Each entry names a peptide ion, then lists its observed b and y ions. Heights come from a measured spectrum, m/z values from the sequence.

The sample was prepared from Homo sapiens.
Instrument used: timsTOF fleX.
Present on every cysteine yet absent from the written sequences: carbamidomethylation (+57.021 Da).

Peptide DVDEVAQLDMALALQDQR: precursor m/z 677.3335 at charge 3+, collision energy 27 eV
303.1775	69 (y2)
546.2631	100 (y4)
659.3471	82 (y5)
730.3842	94 (y6)
1484.7301	15 (b14)

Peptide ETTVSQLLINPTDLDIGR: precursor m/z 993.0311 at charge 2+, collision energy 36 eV
460.2514	94 (y4)
573.3355	100 (y5)
646.3043	28 (b6)
759.3883	91 (b7)
872.4724	82 (b8)
886.4629	90 (y8)
985.5565	63 (b9)
1000.5058	36 (y9)
1099.5994	79 (b10)
1113.5898	16 (y10)
1226.6740	69 (y11)
1339.7579	70 (y12)
1467.8165	67 (y13)

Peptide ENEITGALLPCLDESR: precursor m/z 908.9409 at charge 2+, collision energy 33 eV
373.1354	56 (b3)
486.2195	42 (b4)
506.2205	24 (y4)
587.2672	100 (b5)
619.3046	55 (y5)
644.2886	43 (b6)
715.3257	25 (b7)
779.3352	33 (y6)
828.4098	37 (b8)
876.3880	88 (y7)
941.4938	96 (b9)
989.4720	31 (y8)
1102.5562	18 (y9)
1230.6147	32 (y11)
1331.6624	29 (y12)

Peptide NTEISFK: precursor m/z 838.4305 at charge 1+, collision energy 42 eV
216.0979	32 (b2)
294.1812	75 (y2)
345.1405	50 (b3)
381.2133	67 (y3)
458.2245	60 (b4)
494.2973	80 (y4)
545.2566	55 (b5)
623.3399	100 (y5)
692.3250	42 (b6)
724.3876	70 (y6)

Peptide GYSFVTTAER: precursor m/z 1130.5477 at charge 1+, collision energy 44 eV
554.2609	11 (b5)
655.3086	100 (b6)
756.3563	43 (b7)
823.4308	45 (y7)
827.3934	31 (b8)
910.4629	51 (y8)
956.4360	53 (b9)

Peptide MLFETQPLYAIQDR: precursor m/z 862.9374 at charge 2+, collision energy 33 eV
245.1318	46 (b2)
290.1459	30 (y2)
418.2045	42 (y3)
521.2429	12 (b4)
531.2885	40 (y4)
602.3256	27 (y5)
622.2905	31 (b5)
750.3491	70 (b6)
765.3890	48 (y6)
878.4730	35 (y7)
960.4859	44 (b8)
975.5258	100 (y8)
1103.5844	48 (y9)
1123.5492	36 (b9)
1204.6321	27 (y10)
1307.6704	14 (b11)

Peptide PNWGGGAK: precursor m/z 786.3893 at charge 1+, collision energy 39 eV
275.1714	83 (y3)
389.2143	46 (y5)
512.2252	40 (b5)
569.2466	46 (b6)
575.2936	50 (y6)
640.2838	100 (b7)
689.3365	34 (y7)